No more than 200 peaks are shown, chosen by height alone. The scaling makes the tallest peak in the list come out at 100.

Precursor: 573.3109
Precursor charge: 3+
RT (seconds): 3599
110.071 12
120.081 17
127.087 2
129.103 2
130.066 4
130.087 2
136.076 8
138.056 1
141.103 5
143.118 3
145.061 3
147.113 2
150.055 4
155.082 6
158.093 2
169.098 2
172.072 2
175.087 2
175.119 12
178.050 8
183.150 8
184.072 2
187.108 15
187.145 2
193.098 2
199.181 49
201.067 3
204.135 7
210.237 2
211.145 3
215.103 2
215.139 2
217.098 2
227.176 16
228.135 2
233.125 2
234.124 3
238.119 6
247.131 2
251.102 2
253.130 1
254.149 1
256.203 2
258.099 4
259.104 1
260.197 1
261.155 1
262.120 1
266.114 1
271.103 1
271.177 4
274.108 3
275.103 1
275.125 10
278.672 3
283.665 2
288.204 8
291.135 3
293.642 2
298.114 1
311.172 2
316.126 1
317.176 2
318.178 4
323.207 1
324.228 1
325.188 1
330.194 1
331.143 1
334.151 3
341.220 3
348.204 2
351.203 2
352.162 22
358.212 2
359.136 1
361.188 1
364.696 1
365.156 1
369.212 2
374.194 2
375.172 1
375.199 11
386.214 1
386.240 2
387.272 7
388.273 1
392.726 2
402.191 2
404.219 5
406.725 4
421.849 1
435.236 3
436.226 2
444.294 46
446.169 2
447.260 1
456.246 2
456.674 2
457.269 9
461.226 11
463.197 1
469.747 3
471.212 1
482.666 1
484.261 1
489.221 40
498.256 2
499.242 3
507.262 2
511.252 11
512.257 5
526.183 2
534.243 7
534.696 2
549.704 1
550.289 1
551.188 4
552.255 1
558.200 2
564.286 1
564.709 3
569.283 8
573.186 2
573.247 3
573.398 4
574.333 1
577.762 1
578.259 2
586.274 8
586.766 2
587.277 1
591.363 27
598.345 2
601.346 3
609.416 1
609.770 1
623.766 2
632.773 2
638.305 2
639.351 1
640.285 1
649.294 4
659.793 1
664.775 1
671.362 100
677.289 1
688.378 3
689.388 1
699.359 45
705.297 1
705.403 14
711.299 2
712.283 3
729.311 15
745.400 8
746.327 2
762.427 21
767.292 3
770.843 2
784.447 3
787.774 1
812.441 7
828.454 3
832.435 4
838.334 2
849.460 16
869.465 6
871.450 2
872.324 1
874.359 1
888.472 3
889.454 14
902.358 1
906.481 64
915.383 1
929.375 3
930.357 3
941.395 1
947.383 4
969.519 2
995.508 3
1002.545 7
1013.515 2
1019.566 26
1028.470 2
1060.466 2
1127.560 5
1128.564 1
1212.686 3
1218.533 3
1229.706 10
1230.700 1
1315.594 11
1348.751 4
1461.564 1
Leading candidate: DVHHPLLGSGNFGVIR
Estimated probability: 0.99
Molecular formula: C77H120N24O21
Monoisotopic mass: 1716.9060 Da
Mass error: +2.8 ppm
Explained intensity: 68%
Bond coverage: 14 of 15
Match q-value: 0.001
Protein: Uncharacterized protein LOC100577847 isoform X1 (100577847, A0A7M7GBM8)
Protein positions: 208-223
Measured neutral mass: 1716.911 Da
Marked peaks:
110.071 imm(H)
120.081 imm(F)
145.061 int. GS
158.093 y_1-NH3
172.072 int. GN
175.119 y_1
183.150 int. PL-CO
187.108 a_2
199.181 int. LL-CO
211.145 int. PL
215.103 b_2
227.176 int. LL
234.124 int. NF-CO
247.131 int. HH-CO
259.104 int. SGN
262.120 int. NF
271.177 y_2-NH3
275.125 int. HH
288.204 y_2
293.642 b_5++
316.126 int. GSGN
324.228 int. PLL
334.151 b_3-H2O
348.204 int. HPL
352.162 b_3
374.194 int. VHH
387.272 y_3
388.273 y_3 13C
406.725 b_7++
435.236 b_8++
444.294 y_4
461.226 a_4
469.747 b_9-H2O++
471.212 b_4-H2O
489.221 b_4
498.256 b_10-H2O++
507.262 b_10++
564.286 b_11++
586.274 b_5
587.277 b_5 13C
591.363 y_5
671.362 a_6
688.378 y_6-NH3
699.359 b_6
705.403 y_6
745.400 y_7-NH3
762.427 y_7
784.447 a_7
812.441 b_7
832.435 y_8-NH3
849.460 y_8
869.465 b_8
888.472 y_9-H2O
889.454 y_9-NH3
906.481 y_9
995.508 b_10-H2O
1002.545 y_10-NH3
1013.515 b_10
1019.566 y_10
1127.560 b_11
1128.564 b_11 13C
1212.686 y_12-NH3
1229.706 y_12
1230.700 y_12 13C
1348.751 y_13-H2O

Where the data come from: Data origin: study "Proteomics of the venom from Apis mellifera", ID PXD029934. Sample: Apis mellifera. The sample: material: crude venom. Proteolysis was carried out with trypsin. Acquisition was done on Q Exactive HF-X.